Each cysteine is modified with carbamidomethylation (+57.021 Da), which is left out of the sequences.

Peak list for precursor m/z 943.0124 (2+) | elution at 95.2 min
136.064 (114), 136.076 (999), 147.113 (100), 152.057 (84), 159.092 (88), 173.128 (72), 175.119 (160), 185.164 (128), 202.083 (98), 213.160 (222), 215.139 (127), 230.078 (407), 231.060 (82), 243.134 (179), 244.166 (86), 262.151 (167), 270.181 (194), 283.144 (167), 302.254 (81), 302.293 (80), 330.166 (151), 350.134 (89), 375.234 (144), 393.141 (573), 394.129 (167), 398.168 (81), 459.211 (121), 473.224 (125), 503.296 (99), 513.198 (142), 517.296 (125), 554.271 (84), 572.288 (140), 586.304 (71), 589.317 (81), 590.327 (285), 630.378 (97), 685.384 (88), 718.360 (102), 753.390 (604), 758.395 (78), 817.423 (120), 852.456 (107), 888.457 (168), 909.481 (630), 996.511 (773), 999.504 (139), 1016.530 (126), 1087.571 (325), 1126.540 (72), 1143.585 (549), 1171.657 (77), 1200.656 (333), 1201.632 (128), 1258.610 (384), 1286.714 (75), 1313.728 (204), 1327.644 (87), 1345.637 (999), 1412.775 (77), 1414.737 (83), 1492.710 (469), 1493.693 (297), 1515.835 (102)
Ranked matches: {"IETEVLLAQAVEAELEK": "high, 99%"}
Modifications: none
Formula: C83H141N19O30
Theoretical neutral mass: 1884.0092 Da
Matched intensity: 18%
Species: Ectocarpus siliculosus
Neutral mass: 1884.010 Da
Residues the ladder does not order: I1-E2, T3-E4, A13-E16
What each peak is:
y1: 147.113
y5: 589.317
y6: 718.360
y7: 817.423
y8: 888.457
y9: 1016.530
y10: 1087.571
y11: 1200.656
y12: 1313.728
y13: 1412.775
b2: 243.134
b4: 473.224
b5: 572.288
b6: 685.384
y9-17: 999.504
a2: 215.139
Probably co-isolated: NDYFSDFSGVYSQISR, 2+, precursor 942.92. Ions: y1 175.119, b2 230.078, y2 262.151, y3 375.234, b3 393.141, y4 503.296, y5 590.327, y6 753.390, y7 852.456, y8 909.481, y9 996.511, y10 1143.585, y11 1258.610, y12 1345.637, y13 1492.710

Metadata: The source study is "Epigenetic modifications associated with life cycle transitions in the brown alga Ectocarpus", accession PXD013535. This sample is of Ectocarpus siliculosus origin. The sample: strain: Ec32; material: histones from isolated nuclei; extract: acid-extracted histones, SDS-PAGE gel band, protease digest. The protein sample was treated with trypsin for digestion. Tandem mass spectra were obtained on Q Exactive HF-X by means of HCD fragmentation.